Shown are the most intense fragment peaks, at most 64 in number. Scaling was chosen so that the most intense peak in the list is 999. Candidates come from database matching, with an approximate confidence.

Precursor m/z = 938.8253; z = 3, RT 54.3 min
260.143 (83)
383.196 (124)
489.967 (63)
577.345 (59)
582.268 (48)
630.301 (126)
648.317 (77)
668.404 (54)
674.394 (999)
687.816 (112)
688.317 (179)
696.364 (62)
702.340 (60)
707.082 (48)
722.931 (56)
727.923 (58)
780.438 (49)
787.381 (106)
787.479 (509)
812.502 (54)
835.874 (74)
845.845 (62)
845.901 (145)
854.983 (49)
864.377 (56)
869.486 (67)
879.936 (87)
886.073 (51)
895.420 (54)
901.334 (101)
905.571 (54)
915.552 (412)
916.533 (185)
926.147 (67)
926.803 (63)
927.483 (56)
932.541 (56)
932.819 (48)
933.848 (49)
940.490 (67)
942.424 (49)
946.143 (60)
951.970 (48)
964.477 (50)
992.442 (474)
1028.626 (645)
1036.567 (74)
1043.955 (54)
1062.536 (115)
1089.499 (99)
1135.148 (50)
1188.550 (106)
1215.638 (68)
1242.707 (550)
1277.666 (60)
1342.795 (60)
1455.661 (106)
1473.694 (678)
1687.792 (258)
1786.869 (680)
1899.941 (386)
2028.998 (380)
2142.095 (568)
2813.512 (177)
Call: DVHEPSQAQPVADVVDVIQLPAFLAR [firm, 99%]
Modifications: none; Formula: C126H200N34O39; Precursor error: -6.1 ppm; Intensity explained: 64%; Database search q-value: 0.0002; From protein: 2-dehydro-3-deoxyphosphooctonate aldolase (kdsA, Q8XDE7); Residues: 95-120; Organism: Escherichia coli; Precursor neutral mass: 2813.454 Da; Order not fixed by the main ion series: D1-A8, A22-R26
Peak labels:
- y5, 577.35
- b12(2+), 630.30
- y6, 674.39
- b13(2+), 687.82
- b13(2+) iso1, 688.32
- y7, 787.48
- b16-NH3(2+), 835.87
- y16-NH3(2+), 854.98
- b8, 864.38
- y8, 915.55
- p-H2O(3+), 932.82
- b9, 992.44
- y9, 1028.63
- b20-NH3(2+), 1062.54
- b10, 1089.50
- b11, 1188.55
- y11, 1242.71
- b14-H2O, 1455.66
- b14, 1473.69
- b16, 1687.79
- b17, 1786.87
- b18, 1899.94

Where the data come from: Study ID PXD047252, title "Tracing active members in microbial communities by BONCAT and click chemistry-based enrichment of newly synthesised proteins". The study's record names Saccharomyces cerevisiae and Escherichia coli str. K-12 substr. W3110. The sample: extract: newly synthesised protein eluate (amino acid-blocked streptavidin beads). Proteolysis was carried out with trypsin. Mass spectrometer used: Bruker Daltonics timsTOF series.